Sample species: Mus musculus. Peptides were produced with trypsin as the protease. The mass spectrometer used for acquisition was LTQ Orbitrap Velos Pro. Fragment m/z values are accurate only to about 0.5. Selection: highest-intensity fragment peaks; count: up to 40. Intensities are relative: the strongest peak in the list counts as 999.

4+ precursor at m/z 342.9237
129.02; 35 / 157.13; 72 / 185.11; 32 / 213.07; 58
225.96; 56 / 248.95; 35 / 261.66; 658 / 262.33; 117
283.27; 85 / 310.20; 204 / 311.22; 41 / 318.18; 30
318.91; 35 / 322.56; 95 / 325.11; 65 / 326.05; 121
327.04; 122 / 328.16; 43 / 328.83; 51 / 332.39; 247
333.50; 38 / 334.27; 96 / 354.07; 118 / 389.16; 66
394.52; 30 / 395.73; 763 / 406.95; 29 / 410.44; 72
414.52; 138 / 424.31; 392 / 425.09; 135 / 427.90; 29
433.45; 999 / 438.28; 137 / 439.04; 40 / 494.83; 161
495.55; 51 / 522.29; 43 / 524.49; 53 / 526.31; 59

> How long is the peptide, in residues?
Residues: 11.

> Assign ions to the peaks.
310.20: y2
522.29: y4
261.66: y4^2
524.49: y8^2
395.73: y9^3
433.45: y10^3
185.11: b2
424.31: b7^2
354.07: b9^3
157.13: a2

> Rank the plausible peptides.
ALHMKEHPDYK - 99%

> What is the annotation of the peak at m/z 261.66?
The signal at m/z 261.66 corresponds to y4^2, namely the last 4 residues (PDYK), charge 2+.

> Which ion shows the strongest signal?
Assignment for m/z 433.45: y10^3, i.e. the last 10 residues (LHMKEHPDYK), charge 3+.

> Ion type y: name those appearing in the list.
y2, y4, y8, y9 and y10.

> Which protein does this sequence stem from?
Transcription factor SOX-1 (Sox1, P53783), residues 109 to 119; number of other genes with the same peptide: 1.